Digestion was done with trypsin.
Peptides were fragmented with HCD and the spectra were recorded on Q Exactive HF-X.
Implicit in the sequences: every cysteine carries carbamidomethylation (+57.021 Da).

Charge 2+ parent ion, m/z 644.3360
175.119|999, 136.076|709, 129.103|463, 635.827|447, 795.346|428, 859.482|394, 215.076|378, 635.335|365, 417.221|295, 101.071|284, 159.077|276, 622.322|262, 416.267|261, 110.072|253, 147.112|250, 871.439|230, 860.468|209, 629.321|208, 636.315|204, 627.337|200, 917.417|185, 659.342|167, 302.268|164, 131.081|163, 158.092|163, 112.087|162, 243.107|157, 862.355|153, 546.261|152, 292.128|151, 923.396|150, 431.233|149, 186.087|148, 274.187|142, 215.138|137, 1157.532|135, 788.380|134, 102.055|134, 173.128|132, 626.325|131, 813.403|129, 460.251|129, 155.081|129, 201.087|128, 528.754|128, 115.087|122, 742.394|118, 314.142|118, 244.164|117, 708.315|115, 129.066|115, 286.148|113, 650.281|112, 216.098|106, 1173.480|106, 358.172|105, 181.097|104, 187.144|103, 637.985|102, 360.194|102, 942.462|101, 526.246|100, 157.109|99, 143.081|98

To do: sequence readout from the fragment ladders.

The uncharged mass of the precursor at m/z 644.3360 (2+) is 1286.657 Da.

Start at 19.018 (water plus a proton) and follow the y series from the C-terminus:
y1 175.119: +156.101 = R
y3 417.221: +242.102 = possibly N + Q
y4 546.261: +129.040 = E
y5 659.342: +113.081 = L/I
y6 788.380: +129.038 = E
y7 917.417: +129.037 = E
Remaining mass between the last y ion and MH+: 370.25 = a gap, not read here

From the N-terminus, the b series, with one proton (1.007) as its origin:
b2 215.138: +214.131 = possibly L/I + T
b? 629.321: +414.183 = a gap, not read here
b? 742.394: +113.073 = L/I
b? 871.439: +129.045 = E
End of the b ladder to MH+ - H2O: 398.22 = a gap, not read here

Across the two ladders, b 215.138 to the complement of y 917.417: 156.12 = R

From these steps alone: [214.131]REELE[242.102]R. Any L could be I.

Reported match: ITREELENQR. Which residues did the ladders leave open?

Gap 214.131 -> IT (214.132)
Gap 242.102 -> NQ (242.102)
Its calculated mass is 1286.658 Da, and the precursor gives 1286.657.

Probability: 99%
Assigned peaks: y1 175.119; parent-NH3²⁺ 635.827; parent-H2O²⁺ 635.335; y3 417.221; immonium Q 101.071; b7 871.439; b5 629.321; y7 917.417; y5 659.342; y1-NH3 158.092; immonium R-NH3 112.087; y4 546.261; b2 215.138; y9-NH3 1157.532; y6 788.380; immonium E 102.055; y8-NH3²⁺ 528.754; b6 742.394; y2-NH3 286.148; a2 187.144; y1-H2O 157.109